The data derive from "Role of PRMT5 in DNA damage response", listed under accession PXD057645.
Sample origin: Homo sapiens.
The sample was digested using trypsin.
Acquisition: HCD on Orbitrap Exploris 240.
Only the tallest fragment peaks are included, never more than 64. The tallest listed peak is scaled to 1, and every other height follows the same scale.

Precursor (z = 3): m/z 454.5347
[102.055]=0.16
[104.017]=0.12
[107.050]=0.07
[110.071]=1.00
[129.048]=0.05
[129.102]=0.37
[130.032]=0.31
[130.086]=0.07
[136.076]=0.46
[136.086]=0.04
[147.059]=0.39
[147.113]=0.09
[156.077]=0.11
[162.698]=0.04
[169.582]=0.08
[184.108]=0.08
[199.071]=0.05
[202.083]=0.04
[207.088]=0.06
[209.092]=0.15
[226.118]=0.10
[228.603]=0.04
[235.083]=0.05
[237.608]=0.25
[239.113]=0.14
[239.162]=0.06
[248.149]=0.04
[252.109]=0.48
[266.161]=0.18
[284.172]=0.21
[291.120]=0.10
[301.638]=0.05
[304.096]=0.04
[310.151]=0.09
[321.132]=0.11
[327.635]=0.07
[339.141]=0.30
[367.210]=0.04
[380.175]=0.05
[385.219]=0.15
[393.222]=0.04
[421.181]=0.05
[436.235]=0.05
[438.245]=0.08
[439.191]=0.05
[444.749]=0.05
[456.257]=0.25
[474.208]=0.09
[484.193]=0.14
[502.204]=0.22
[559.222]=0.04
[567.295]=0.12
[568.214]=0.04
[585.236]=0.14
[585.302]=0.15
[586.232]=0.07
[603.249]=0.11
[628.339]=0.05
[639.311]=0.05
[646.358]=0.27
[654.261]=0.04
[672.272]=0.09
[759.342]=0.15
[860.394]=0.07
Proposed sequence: HNSYTC[+71.0371]EATHK
Conf.: 90%
PTMs: propionamide on C6
Chemical formula: C56H84N18O20S
Calculated monoisotopic mass: 1360.5830 Da
Mass error: -0.5 ppm
Cleavages seen: 9 of 10
Fragment ions: imm E = 102.06, imm H = 110.07, y1-H2O = 129.10, y1-NH3 = 130.09, imm Y = 136.08, y1 = 147.11, y3-H2O(2+) = 184.11, NS internal = 202.08, b2-NH3 = 235.08, TH internal = 239.11, b2 = 252.11, y2-H2O = 266.16, y2 = 284.17, C[+71.0371]E internal = 304.10, ATH internal = 310.15, b3-H2O = 321.13, b3 = 339.14, y3-H2O = 367.21, y6(2+) = 380.18, y3 = 385.22, y4-H2O = 438.25, EATH internal = 439.19, y4 = 456.26, a4 = 474.21, b4-H2O = 484.19, b4 = 502.20, b5-H2O = 585.24, y5 = 585.30, b5-NH3 = 586.23, b5 = 603.25, y6 = 759.34, y7 = 860.39